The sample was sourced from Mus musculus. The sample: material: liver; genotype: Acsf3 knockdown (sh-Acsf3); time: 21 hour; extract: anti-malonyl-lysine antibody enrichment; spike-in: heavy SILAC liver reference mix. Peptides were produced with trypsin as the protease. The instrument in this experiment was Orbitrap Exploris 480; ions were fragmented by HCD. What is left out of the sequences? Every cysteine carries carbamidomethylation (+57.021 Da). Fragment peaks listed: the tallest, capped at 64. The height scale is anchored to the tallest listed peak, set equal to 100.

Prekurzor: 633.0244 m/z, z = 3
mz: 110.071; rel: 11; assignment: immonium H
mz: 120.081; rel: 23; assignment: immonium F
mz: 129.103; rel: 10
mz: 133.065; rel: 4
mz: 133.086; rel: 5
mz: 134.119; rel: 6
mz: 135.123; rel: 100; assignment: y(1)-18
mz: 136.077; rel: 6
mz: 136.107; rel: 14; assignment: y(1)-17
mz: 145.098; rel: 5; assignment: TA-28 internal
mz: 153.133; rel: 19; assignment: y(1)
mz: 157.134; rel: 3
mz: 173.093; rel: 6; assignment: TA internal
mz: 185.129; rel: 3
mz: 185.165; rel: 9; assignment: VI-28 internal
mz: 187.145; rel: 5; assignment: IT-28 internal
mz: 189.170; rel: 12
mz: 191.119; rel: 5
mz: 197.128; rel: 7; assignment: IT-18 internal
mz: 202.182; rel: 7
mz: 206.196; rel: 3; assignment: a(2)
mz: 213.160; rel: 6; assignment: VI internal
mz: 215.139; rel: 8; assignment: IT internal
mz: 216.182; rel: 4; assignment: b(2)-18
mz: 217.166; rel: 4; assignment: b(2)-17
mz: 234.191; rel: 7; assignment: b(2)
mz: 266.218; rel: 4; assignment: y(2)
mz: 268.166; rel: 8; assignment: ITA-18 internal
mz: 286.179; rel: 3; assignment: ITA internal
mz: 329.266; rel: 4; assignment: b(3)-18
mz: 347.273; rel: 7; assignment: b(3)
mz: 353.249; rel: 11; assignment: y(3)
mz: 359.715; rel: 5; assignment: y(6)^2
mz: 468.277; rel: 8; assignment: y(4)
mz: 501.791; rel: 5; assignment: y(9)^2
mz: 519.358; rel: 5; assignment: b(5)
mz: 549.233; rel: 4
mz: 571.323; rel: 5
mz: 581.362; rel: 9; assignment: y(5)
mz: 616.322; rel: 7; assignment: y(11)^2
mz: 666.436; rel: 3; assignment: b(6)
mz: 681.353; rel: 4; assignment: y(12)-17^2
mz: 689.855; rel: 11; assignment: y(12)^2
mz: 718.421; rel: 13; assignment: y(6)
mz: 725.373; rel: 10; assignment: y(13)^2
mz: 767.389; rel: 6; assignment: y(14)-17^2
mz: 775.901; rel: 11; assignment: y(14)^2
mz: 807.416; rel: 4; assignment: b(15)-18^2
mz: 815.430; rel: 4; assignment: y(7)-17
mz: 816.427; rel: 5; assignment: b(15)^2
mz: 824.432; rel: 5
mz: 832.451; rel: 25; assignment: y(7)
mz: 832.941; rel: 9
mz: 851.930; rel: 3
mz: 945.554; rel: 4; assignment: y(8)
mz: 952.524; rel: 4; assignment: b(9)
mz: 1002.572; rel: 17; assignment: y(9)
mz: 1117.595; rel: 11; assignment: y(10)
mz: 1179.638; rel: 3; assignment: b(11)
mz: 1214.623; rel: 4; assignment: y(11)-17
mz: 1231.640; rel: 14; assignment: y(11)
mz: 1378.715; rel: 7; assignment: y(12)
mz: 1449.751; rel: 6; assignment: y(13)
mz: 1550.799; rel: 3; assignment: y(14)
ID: K[Label:13C(6)]VITAFNDGLNHLDSLK[Label:13C(6)]
P(correct): 99%
Competing matches: none in contention
Modifications: a heavy SILAC label on K1 and a heavy SILAC label on K17; Theoretical neutral mass: 1896.0508 Da; Mass error: +0.3 ppm; Cleavages seen: 15 of 16; Measured neutral mass: 1896.051 Da; Order not shown by the fragments: K1-V2